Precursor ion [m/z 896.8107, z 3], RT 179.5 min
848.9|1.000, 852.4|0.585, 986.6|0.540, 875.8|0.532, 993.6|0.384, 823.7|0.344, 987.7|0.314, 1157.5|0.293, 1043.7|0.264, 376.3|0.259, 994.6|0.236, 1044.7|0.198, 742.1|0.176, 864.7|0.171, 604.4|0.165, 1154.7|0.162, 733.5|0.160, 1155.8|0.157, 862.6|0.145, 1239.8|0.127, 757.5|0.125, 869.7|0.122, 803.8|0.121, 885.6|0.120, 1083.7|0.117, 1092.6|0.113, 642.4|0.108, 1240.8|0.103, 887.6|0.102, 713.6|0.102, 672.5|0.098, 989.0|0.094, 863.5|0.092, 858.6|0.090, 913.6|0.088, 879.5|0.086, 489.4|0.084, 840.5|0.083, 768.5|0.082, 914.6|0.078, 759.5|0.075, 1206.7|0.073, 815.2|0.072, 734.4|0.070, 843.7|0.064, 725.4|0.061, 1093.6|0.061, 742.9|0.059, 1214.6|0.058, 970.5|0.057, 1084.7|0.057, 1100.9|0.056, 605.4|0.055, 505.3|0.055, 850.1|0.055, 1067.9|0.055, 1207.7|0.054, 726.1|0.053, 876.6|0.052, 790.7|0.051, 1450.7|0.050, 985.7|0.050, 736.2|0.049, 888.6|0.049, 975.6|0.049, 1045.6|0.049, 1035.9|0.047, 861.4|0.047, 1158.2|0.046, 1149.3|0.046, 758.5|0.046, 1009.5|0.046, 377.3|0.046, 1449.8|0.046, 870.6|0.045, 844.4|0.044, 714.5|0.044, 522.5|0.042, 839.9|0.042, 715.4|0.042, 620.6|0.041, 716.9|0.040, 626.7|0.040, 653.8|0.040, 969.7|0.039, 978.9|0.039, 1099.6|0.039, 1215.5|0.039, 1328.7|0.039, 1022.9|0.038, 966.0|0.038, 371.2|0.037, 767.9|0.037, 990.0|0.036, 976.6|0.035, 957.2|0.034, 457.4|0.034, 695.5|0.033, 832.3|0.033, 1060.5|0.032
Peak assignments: [(376.3, "y1"), (489.4, "y2"), (604.4, "y3"), (733.5, "y4"), (862.6, "y5"), (993.6, "y6"), (1092.6, "y7"), (1206.7, "y8"), (1449.8, "y10"), (725.4, "y10++"), (823.7, "y12++"), (852.4, "y13++"), (672.5, "b4"), (759.5, "b5"), (887.6, "b6"), (986.6, "b7"), (1043.7, "b8"), (1239.8, "b10"), (742.1, "b12++"), (848.9, "b14++"), (1157.5, "b19++"), (975.6, "y6-H2O"), (377.3, "y1 isotope"), (605.4, "y3 isotope"), (734.4, "y4 isotope"), (863.5, "y5 isotope"), (888.6, "b6 isotope"), (987.7, "b7 isotope"), (994.6, "y6 isotope"), (1044.7, "b8 isotope"), (1093.6, "y7 isotope"), (1207.7, "y8 isotope"), (1240.8, "b10 isotope"), (1450.7, "y10 isotope")]
Possible peptides:
* (+229.16)-LESLSQVGPVNENVMEEDLK(+229.16) (confidence 99%)
Modifications: a TMT 6/10/11-plex tag on the N-terminus and a TMT 6/10/11-plex tag on K20
Elemental formula: C110[13C]8H196N26[15N]2O40S
Calculated mass: 2687.4093 Da
Backbone bonds with an ion: 14 of 19
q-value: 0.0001
Protein: Zinc finger protein 638 (ZNF638, Q14966)
Protein's organism: Homo sapiens
Order not fixed by the main ion series: L1-L4, P9-V10, N11-E12

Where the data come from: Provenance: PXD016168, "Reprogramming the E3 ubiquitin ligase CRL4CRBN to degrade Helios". The sample comes from Homo sapiens. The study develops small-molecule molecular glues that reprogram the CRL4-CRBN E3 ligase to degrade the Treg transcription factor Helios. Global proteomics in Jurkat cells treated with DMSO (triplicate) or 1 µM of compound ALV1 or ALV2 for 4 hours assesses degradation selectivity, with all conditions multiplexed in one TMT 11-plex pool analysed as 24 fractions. Sample conditions: run type: fraction series; strain: Jurkat; material: cells; health: T-cell acute lymphoblastic leukemia cell line; time: 4 hours; tmt channels: vehicle (DMSO) x3, ALV1 1 µM, ALV2 1 µM; fraction: 11. Peptides were generated by digestion with trypsin. The instrument was Orbitrap Fusion Lumos, and the fragmentation method was CID. Low-resolution MS/MS; allow 0.5 m/z on fragment masses.